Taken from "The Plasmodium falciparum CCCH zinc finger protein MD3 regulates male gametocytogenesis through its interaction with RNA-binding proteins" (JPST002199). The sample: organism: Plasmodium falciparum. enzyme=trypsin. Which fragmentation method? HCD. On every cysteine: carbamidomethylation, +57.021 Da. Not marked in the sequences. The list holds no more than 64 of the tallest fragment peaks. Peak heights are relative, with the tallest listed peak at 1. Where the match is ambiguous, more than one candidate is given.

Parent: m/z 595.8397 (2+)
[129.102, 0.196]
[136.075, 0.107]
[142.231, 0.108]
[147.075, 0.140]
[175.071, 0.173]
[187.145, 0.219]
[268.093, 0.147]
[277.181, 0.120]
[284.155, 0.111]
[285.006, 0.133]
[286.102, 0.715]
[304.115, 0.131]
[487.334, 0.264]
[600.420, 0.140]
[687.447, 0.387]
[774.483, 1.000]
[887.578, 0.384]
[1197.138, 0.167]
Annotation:
y1-H2O 129.102
a2 175.071
b3-H2O 286.102
b3 304.115
y4 487.334
y5 600.420
y6 687.447
y7 774.483
y8 887.578
Ranking: {"DSTLSSIAIRK": "confident"}
Modified residues: none
Formula: C50H91N15O18
Calculated monoisotopic mass: 1189.6667 Da
Share of listed intensity explained: 73%
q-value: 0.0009
Stretches of unproven order: D1-T3, A8-K11